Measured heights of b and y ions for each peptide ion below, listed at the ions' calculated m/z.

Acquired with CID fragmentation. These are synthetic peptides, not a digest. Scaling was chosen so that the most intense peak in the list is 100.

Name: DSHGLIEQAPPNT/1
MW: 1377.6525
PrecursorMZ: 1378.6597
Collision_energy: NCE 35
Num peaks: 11
428.214 5 y4+
510.231 5 b5+
623.315 7 b6+
752.357 7 b7+
880.416 20 b8+
951.453 100 b9+
1039.542 2 y10+
1048.506 4 b10+
1176.601 8 y11+
1259.601 8 b12+
1263.633 7 y12+

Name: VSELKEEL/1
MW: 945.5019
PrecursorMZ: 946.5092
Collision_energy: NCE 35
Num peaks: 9
316.150 7 b3+
429.234 21 b4+
518.282 19 y4+
557.329 14 b5+
631.366 22 y5+
686.372 69 b6+
760.409 7 y6+
815.415 100 b7+
847.441 4 y7+

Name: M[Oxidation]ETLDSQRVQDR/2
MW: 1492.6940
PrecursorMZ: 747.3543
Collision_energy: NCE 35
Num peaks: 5
444.736 100 y7++
606.244 11 b5+
609.315 67 y10++
888.465 22 y7+
1319.590 33 b11+

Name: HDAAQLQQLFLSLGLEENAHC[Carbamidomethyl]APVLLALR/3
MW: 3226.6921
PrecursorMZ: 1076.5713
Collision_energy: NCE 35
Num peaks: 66
324.130 4 b3+
359.240 10 y3+
382.688 3 b7++
395.167 13 b4+
472.324 6 y4+
506.802 3 y9++
523.226 19 b5+
575.332 25 y10++
585.408 13 y5+
610.850 4 y11++
633.336 6 b11++
636.310 29 b6+
667.872 9 y12++
676.852 4 b12++
684.477 4 y6+
732.393 14 y13++
733.394 5 b13++
761.904 12 b14++
764.369 25 b7+
781.529 65 y7+
796.914 18 y14++
818.446 4 b15++
852.567 53 y8+
853.456 34 y15++
881.967 68 y16++
882.968 14 b16++
892.427 32 b8+
938.509 48 y17++
947.489 5 b17++
982.025 36 y18++
1005.511 55 b9+
1012.597 77 y9+
1038.567 26 y19++
1040.029 29 b19++
1108.558 29 b20++
1112.101 88 y20++
1149.656 52 y10+
1152.580 40 b10+
1168.643 18 y21++
1188.574 22 b21++
1220.693 19 y11+
1224.092 69 b22++
1232.673 52 y22++
1265.664 43 b11+
1272.619 4 b23++
1296.702 81 y23++
1322.153 6 b24++
1334.736 34 y12+
1352.696 13 b12+
1378.695 18 b25++
1417.273 66 y25++
1435.237 10 b26++
1463.779 19 y13+
1465.780 18 b13+
1470.755 17 b27++
1488.310 100 y27++
1522.801 5 b14+
1545.824 32 y28++
1592.821 9 y14+
1635.885 6 b15+
1705.905 4 y15+
1762.927 14 y16+
1764.928 14 b16+
1876.011 4 y17+
1893.970 3 b17+
1963.043 4 y18+

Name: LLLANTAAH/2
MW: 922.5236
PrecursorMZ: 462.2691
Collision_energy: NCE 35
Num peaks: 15
156.077 18 y1+
200.103 4 y4++
227.114 48 y2+
298.151 4 y3+
340.259 16 b3+
399.199 4 y4+
405.727 7 y8++
411.297 9 b4+
513.242 16 y5+
525.340 2 b5+
584.279 29 y6+
626.387 2 b6+
697.424 100 b7+
768.461 15 b8+
810.447 3 y8+